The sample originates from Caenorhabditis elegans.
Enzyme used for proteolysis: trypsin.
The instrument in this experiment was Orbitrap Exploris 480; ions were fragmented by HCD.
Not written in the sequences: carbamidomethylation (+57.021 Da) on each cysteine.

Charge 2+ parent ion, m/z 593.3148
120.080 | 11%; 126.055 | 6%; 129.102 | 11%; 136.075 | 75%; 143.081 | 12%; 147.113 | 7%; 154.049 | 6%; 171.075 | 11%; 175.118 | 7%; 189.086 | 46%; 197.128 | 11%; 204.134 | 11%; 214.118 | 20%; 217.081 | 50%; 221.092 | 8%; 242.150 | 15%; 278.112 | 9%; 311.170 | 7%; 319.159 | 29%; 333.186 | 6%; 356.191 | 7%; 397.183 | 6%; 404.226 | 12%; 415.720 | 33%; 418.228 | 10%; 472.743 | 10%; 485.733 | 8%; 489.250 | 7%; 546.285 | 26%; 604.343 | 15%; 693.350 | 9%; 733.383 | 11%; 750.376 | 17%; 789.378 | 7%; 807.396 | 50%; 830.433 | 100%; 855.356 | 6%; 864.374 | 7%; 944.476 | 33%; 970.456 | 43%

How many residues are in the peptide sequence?
Residue count: 12.

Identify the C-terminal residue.
R = arginine.

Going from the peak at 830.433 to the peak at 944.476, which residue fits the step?
The gap equals 114.043 and corresponds to asparagine (N), which has a residue mass of 114.043.

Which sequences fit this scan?
1. AAVNPESIAASR	confident

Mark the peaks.
143.081 is b2; 175.118 is y1; 242.150 is b3; 311.170 is internal VNP; 333.186 is y3; 356.191 is b4; 404.226 is y4; 415.720 is y8^2; 472.743 is y9^2; 604.343 is y6; 733.383 is y7; 830.433 is y8; 944.476 is y9

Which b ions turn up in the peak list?
b2, b3 and b4.

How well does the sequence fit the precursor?
The calculated m/z is 593.3148, so the error is +0.1 ppm.

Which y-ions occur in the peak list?
y1, y3, y4, y6, y7, y8 and y9.

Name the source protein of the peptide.
AT hook Transcription Factor family (attf-2, O17406), residues 256 to 267.